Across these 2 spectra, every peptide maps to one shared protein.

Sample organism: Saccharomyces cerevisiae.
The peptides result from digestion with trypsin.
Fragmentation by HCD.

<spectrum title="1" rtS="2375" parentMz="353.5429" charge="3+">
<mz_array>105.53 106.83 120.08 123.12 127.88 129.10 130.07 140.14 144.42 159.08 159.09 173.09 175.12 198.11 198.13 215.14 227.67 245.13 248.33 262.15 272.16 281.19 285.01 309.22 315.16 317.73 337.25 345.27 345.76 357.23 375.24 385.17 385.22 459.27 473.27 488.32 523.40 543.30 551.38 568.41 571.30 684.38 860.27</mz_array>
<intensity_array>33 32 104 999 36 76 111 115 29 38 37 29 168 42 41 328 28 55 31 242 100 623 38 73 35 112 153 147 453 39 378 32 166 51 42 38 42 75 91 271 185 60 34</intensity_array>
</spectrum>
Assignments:
- 175.12: y1 +R
- 262.15: y2 +S
- 375.24: y3 +I
- 488.32: y4 +L
- 473.27: y7++ +RDW
- 385.22: b3 +IRD
- 571.30: b4 +W
- 684.38: b5 +L
- 245.13: y2-NH3
- 357.23: a3
- 543.30: a4
- 159.09: imm(W)
Proposed sequence: IRDWLISR (prob. 0.99)

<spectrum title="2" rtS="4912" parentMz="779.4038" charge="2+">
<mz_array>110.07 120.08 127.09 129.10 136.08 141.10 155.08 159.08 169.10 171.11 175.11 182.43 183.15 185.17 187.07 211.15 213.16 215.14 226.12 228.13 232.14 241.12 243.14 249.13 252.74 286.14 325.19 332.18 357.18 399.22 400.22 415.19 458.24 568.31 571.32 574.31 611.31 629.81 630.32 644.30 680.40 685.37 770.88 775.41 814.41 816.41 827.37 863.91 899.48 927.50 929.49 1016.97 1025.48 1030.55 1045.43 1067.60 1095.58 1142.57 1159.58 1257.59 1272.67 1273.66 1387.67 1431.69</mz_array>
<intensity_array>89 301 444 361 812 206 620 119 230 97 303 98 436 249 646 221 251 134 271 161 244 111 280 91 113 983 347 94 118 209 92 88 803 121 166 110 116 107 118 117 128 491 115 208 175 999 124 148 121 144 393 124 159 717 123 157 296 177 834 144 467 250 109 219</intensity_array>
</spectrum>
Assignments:
- 232.14: y2 +GR
- 458.24: y4 +PE
- 571.32: y5 +L
- 685.37: y6 +N
- 816.41: y7 +M
- 929.49: y8 +L
- 1030.55: y9 +T
- 1159.58: y10 +E
- 1272.67: y11 +I
- 187.07: b2 +DA
- 286.14: b3 +V
- 399.22: b4 +I
- 1142.57: y10-NH3
- 611.31: b6-H2O
- 159.08: a2
- 770.88: precursor-NH3++
- 171.11: int(AV)
- 183.15: int(LP-CO)
- 185.17: int(VI-CO)
- 211.15: int(LP)
- 213.16: int(VI)
- 215.14: int(TL)
- 228.13: int(NL)
- 243.14: int(IE)
- 325.19: int(NLP)
Proposed sequence: DAVIETLMNLPEGR (prob. 0.99)

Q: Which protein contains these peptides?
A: Leucine--tRNA ligase, mitochondrial (NAM2, P11325).

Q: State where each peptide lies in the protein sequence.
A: IRDWLISR (442-449), DAVIETLMNLPEGR (857-870).

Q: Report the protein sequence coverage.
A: 22/894 residues (2%).